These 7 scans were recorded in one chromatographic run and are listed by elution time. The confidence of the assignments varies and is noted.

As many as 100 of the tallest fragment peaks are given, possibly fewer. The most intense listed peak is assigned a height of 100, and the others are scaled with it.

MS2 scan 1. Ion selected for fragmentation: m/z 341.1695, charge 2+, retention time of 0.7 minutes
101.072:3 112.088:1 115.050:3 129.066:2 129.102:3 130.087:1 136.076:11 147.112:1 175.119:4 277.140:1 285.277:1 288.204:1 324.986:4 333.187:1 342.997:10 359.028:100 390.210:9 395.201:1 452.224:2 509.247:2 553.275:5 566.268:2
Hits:
- GAYGSAR, 75%
Fragment assignments:
a2 101.072
imm. R-17 112.088
b2 129.066
imm. Y 136.076
y1 175.119
y5^2 277.140
y3 333.187
y4 390.210
y5 553.275

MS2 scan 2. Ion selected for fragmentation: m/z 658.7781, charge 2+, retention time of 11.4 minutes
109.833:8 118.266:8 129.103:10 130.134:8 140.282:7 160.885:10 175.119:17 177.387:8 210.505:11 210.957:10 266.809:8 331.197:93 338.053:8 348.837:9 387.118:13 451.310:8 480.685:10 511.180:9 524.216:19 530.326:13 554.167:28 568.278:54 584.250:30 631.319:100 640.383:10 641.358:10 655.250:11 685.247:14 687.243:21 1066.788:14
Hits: no confident match

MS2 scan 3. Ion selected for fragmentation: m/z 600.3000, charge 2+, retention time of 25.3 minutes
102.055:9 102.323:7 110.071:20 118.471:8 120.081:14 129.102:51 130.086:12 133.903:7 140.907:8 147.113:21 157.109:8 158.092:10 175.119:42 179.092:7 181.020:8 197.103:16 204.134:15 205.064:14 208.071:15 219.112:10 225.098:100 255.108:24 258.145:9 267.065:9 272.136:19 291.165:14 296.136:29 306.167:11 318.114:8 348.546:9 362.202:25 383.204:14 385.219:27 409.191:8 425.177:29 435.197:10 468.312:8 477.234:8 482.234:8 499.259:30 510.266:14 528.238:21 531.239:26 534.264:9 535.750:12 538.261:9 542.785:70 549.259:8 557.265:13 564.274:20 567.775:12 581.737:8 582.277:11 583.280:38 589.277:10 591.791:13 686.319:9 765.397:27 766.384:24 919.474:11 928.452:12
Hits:
- DRYPGPPQGGR, 85%
Modified residues: none
Molecular formula: C51H78N18O16
Explained intensity: 27%
Fragment assignments:
y1-18 157.109
y1-17 158.092
y1 175.119
b2-17 255.108
b2 272.136
y6^2 306.167
y8^2 383.204
b3 435.197
y10-17^2 534.264
y10^2 542.785
b5 589.277
precursor-17^2 591.791
b6 686.319
y8 765.397
y9 928.452

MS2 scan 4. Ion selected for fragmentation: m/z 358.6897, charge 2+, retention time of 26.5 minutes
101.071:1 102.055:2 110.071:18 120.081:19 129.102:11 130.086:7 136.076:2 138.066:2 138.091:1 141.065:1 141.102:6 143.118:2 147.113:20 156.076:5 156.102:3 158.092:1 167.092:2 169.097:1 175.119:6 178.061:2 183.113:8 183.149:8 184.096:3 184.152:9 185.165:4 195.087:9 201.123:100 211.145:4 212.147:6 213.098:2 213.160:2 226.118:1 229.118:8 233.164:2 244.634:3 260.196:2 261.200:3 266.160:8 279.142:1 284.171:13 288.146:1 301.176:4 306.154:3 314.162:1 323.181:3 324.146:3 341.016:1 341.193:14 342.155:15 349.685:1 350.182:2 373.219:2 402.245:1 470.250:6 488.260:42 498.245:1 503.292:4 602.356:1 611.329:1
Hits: no peptide assigned

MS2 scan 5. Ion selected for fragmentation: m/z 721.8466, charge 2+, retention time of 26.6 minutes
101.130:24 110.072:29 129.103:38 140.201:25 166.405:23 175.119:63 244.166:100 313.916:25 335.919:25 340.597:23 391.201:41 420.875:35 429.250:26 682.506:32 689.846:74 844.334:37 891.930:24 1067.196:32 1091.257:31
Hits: no peptide assigned

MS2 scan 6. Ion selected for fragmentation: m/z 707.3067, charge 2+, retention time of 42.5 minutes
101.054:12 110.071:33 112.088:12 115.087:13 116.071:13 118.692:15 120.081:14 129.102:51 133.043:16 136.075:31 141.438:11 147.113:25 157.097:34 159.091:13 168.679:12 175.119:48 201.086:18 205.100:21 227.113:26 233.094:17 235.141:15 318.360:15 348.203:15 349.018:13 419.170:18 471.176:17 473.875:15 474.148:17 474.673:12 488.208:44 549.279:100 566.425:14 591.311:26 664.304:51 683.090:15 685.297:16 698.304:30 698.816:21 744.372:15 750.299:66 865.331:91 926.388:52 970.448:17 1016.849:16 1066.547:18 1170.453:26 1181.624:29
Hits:
- SREDFDDLC[Carbamidomethyl]TR, 90%
Modified residues: carbamidomethylation on C9
Molecular formula: C56H88N18O23S
Explained intensity: 50%
Fragment assignments:
imm. R-17 112.088
imm. F 120.081
imm. C(cam) 133.043
y1 175.119
b2-17 227.113
y3-17 419.170
b4-17 471.176
b4 488.208
y4 549.279
y5 664.304
precursor-18^2 698.304
b6 750.299
b7 865.331
y7 926.388
y9 1170.453

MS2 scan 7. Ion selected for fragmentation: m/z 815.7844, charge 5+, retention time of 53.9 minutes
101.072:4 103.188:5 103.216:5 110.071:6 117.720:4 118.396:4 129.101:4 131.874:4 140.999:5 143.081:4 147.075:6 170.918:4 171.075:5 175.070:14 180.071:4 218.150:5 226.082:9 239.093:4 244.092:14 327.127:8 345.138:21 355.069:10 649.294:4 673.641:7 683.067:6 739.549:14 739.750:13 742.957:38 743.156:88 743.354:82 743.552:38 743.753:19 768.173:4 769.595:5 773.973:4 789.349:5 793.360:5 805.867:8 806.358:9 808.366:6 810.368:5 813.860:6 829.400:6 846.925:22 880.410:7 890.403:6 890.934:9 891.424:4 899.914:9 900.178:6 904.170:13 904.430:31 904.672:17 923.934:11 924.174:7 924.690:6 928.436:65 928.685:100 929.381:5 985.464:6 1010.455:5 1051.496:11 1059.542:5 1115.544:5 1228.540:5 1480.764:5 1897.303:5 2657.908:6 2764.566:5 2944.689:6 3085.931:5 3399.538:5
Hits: no reliable match

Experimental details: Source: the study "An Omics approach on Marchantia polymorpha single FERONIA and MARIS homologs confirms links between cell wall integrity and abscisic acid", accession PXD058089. Species of origin: Marchantia polymorpha. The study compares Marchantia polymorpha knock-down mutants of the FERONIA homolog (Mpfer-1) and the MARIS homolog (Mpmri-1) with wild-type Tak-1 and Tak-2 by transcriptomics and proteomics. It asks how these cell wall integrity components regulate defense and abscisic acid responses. Conditions of this sample: run type: fraction series; material: thallus with rhizoids; pooled conditions: Tak-1, Tak-2, Mpfer-1, Mpmri-1; extract: strong cation exchange fractionation; fraction: SCX fraction 8. The protein sample was treated with trypsin for digestion. Acquisition details: instrument Q Exactive Plus, fragmentation HCD.